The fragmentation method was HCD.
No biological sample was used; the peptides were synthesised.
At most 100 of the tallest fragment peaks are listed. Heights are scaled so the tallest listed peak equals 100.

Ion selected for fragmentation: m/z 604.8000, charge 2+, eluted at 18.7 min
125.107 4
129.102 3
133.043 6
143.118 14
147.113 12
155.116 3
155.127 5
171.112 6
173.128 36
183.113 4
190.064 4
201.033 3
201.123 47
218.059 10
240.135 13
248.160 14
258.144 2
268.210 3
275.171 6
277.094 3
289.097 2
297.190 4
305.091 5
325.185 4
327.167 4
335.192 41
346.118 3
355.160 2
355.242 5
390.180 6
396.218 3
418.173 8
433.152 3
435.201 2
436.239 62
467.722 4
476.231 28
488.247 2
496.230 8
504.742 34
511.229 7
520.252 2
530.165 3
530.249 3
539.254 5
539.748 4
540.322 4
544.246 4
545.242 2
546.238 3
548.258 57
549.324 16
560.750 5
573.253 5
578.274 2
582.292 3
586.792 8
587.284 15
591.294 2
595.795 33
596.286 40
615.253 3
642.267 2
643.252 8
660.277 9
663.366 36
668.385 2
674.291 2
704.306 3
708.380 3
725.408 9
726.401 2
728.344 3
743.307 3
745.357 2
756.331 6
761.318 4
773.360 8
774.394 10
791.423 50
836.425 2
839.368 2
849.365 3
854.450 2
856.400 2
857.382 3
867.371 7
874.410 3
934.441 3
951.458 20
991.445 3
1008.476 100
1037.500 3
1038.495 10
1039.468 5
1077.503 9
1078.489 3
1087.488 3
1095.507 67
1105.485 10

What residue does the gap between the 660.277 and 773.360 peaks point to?
The gap amounts to 113.083; the matching residue is leucine or isoleucine (L/I) at residue mass 113.084.

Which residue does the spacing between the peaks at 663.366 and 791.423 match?
gap=128.057; residue=glutamine (Q); residue mass=128.059

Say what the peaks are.
147.113 is y1 +K, 248.160 is y2 +T, 335.192 is y3 +S, 436.239 is y4 +T, 549.324 is y5 +I, 663.366 is y6 +N, 791.423 is y7 +Q, 396.218 is y7^2, 951.458 is y8 +C[+57.0215], 476.231 is y8^2, 1008.476 is y9 +G, 504.742 is y9^2, 1095.507 is y10 +S, 548.258 is y10^2, 201.123 is b2 +LS, 258.144 is b3 +G, 418.173 is b4 +C[+57.0215], 546.238 is b5 +Q, 660.277 is b6 +N, 773.360 is b7 +I, 874.410 is b8 +T, 129.102 is y1-H2O, 774.394 is y7-NH3, 467.722 is y8-NH3^2, 991.445 is y9-NH3, 496.230 is y9-NH3^2, 1077.503 is y10-H2O, 1078.489 is y10-NH3, 539.254 is y10-H2O^2, 539.748 is y10-NH3^2, 183.113 is b2-H2O, 240.135 is b3-H2O, 642.267 is b6-H2O, 643.252 is b6-NH3, 756.331 is b7-NH3, 856.400 is b8-H2O, 857.382 is b8-NH3, 173.128 is a2, 390.180 is a4, 595.795 is precursor-H2O^2, 596.286 is precursor-NH3^2, 190.064 is GC[+57.0215]-CO internal, 218.059 is GC[+57.0215] internal, 289.097 is C[+57.0215]Q internal, 305.091 is SGC[+57.0215] internal, 346.118 is GC[+57.0215]Q internal, 433.152 is SGC[+57.0215]Q internal, 133.043 is immonium C(cam)

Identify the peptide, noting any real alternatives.
LSGC[+57.0215]QNITSTK (prob. 99%)

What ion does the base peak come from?
What appears at m/z 1008.476 is y9, namely the last 9 residues (GCQNITSTK), charge 1+.